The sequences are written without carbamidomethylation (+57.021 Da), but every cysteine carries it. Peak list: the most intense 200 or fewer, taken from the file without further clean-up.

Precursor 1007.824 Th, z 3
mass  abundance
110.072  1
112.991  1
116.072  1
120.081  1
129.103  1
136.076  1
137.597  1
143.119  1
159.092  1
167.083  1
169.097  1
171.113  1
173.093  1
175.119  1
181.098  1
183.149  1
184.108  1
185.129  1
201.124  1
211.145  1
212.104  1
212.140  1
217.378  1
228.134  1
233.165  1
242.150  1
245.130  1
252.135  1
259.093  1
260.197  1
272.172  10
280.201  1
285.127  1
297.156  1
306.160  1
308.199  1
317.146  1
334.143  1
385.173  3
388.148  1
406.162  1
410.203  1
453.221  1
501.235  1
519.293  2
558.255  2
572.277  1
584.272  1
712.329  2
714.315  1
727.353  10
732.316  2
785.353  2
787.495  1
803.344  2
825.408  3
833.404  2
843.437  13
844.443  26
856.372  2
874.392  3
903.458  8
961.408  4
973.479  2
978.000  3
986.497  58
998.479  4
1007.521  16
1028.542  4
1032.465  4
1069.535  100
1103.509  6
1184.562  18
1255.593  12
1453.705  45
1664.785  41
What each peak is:
120.081  F immonium
169.097  AP internal
173.093  TA internal
175.119  y1
183.149  PL-CO internal
184.108  PN-CO internal
211.145  PL internal
212.104  PN internal
242.150  LQ internal
245.130  PF internal
306.160  y2
308.199  PPL internal
317.146  TNT internal
385.173  PTAD internal
410.203  PNPT internal
519.293  PPLPN internal
584.272  y4
712.329  y5
727.353  y12^2
732.316  b8-H2O
803.344  b9-H2O
825.408  y6
874.392  b10-H2O
986.497  y17^2
1032.465  b12-H2O
1069.535  y8
1184.562  y9
1255.593  y10
1453.705  y12
1664.785  y14
Putative peptide: TSSTNTSAAASAPPLPNPTADPFLQMFMR 90%
PTMs: none
Elemental formula: C131H205N35O43S2
Bonds covered: 11 of 28
Neutral mass: 3020.450 Da
Order taken from the database: T1-A12, P13-L15, P16-N17, P18-T19, P22-F23, M26-F27

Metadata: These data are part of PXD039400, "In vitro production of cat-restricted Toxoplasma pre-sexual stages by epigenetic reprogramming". The study covers Homo sapiens and Toxoplasma gondii RH. Sample details: strain: RH AP2XII-1 mAID / AP2XI-2 mAID; material: infected human foreskin fibroblast cells; genotype: AP2XII-1 and AP2XI-2 conditional double knockdown (auxin-inducible degron); treatment: indole-3-acetic acid (AP2 depletion); time: 48 h; medium: DMEM with 10% fetal bovine serum. Proteins were cut into peptides with trypsin. Acquired on Q Exactive HF.